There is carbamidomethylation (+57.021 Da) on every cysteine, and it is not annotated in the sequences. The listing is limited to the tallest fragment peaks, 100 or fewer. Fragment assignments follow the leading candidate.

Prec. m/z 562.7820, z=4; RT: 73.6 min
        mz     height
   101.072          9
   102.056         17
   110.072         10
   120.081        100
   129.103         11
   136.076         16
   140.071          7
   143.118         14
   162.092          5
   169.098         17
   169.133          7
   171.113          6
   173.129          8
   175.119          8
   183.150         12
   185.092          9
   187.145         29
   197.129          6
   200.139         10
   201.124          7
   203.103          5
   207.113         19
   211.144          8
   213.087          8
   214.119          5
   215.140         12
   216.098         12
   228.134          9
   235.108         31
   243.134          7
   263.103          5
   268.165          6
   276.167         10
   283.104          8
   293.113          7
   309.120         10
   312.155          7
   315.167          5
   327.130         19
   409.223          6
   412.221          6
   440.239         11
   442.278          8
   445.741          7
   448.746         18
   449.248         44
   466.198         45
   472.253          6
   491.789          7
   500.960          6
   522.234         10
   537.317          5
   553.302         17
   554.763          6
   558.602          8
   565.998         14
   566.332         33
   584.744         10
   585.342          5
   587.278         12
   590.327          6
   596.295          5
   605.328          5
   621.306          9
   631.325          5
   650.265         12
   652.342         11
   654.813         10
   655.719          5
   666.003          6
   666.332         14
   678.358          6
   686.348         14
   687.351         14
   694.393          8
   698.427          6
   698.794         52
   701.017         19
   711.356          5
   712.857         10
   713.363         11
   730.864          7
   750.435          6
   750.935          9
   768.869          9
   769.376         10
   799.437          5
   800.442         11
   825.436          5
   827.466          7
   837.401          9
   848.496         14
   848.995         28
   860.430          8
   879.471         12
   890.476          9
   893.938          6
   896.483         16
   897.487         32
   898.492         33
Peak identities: 175.119: y1 | 409.223: y3 | 537.317: y4 | 652.342: y5 | 879.471: y8 | 440.239: y8++ | 654.813: y12++ | 711.356: y13++ | 768.869: y14++ | 837.401: y15++ | 558.602: y15+++ | 893.938: y16++ | 596.295: y16+++ | 701.017: y19+++ | 235.108: b2 | 207.113: a2 | 228.134: internal GGI | 315.167: internal SQV | 101.072: immonium Q | 102.056: immonium E | 110.072: immonium H | 120.081: immonium F | 769.376: y14++ 13C
Likeliest peptide: FSQVLHDIGENEGGIDKFSR (confidence 0.99)
PTMs: none
Calculated monoisotopic mass: 2247.0920 Da
Share of listed intensity explained: 27%
Backbone bonds with an ion: 12 of 19
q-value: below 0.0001
Measured neutral mass: 2247.099 Da
Order not fixed by the main ion series: Q3-V4, G9-E12, G13-I15, F18-S19
Another precursor seems to contribute: ETNLESLPLVDTHSK/3 at m/z 561.63, with 472.253: y4 | 587.278: y5 | 686.348: y6 | 799.437: y7 | 896.483: y8

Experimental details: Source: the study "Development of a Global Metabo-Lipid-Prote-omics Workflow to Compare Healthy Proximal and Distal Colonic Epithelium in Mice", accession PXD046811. Source species: Mus musculus. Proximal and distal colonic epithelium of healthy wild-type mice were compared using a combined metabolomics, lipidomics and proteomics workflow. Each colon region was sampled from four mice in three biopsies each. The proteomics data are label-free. Conditions of this sample: genotype: wild type; health: healthy. Protein digestion was performed with trypsin. The peptide ions were fragmented by HCD; the mass spectrometer was Q Exactive HF-X.